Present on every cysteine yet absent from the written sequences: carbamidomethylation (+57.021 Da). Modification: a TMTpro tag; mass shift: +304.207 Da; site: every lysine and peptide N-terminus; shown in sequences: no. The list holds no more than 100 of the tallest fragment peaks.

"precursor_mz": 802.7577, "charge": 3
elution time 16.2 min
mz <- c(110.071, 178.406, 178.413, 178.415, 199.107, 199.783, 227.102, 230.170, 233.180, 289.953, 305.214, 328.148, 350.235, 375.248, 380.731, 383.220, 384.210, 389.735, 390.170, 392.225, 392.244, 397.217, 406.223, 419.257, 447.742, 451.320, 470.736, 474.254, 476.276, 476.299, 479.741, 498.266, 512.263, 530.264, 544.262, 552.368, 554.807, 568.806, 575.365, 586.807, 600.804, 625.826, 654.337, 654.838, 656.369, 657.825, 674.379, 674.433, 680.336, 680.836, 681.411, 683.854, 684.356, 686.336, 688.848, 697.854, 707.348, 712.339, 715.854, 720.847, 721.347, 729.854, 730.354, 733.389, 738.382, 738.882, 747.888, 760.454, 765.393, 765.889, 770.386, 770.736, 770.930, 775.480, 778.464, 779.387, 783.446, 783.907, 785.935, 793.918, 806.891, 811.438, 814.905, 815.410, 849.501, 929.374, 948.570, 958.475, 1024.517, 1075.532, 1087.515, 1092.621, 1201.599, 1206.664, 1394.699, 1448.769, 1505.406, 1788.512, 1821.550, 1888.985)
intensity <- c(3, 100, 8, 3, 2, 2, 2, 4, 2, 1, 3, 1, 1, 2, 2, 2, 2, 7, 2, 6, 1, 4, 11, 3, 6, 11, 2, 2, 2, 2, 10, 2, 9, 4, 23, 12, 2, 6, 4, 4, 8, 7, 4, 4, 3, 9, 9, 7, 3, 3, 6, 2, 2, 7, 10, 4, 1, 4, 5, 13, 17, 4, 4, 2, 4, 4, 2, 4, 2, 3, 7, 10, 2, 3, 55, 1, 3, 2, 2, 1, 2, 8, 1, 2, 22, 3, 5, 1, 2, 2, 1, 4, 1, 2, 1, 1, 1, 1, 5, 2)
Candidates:
1. NGPTHM[Oxidation]ELNGSVAPETK [99%]
Mods: oxidation on M6
Molecular formula: C90[13C]14H170N24[15N]4O34S
Mass error: +0.3 ppm
Explained intensity: 51%
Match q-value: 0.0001
Source protein: Ankyrin repeat domain-containing protein 24 (ANKRD24, Q8TF21)
Position in protein: 539-555
Organism: Homo sapiens
Neutral mass: 2405.251 Da
Peak identities: 778.464: y4+ | 544.262: b7++ | 849.501: y5+ | 721.347: b11-H2O++ isotope | 720.847: b11-H2O++ | 552.368: y2+ | 406.223: b5++ | 451.320: y1+ | 479.741: b6++ | 657.825: b9++ | 674.379: b4+ | 600.804: b8++ | 811.438: b5+ | 770.386: b12-H2O++ | 686.336: b10++ | 389.735: y4++ | 681.411: y3+ | 948.570: y6+ | 730.354: b11++ isotope | 729.854: b11++ | 1092.621: y8+ | 760.454: y4-H2O+ | 397.217: b5-H2O++ | 110.071: imm(H) | 419.257: b1+ | 305.214: intact tag | 656.369: b4-H2O+ | 783.446: a5+ | 815.410: b13++ isotope | 199.107: internal-PT | 227.102: internal-PE | 380.731: y4-H2O++ | 1206.664: y9+ | 476.276: b2+ | 390.170: internal-M[Oxidation]EL | 470.736: b6-H2O++ | 814.905: b13++ | 1087.515: b7+ | 958.475: b6+ | 779.387: b12++ | 1394.699: b11-CH4SO+ | 328.148: internal-PET

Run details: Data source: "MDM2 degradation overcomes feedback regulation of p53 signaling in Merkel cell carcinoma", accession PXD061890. The analysed material came from Homo sapiens. The sample was digested using trypsin. Instrument: Orbitrap Fusion Lumos (fragmentation by HCD).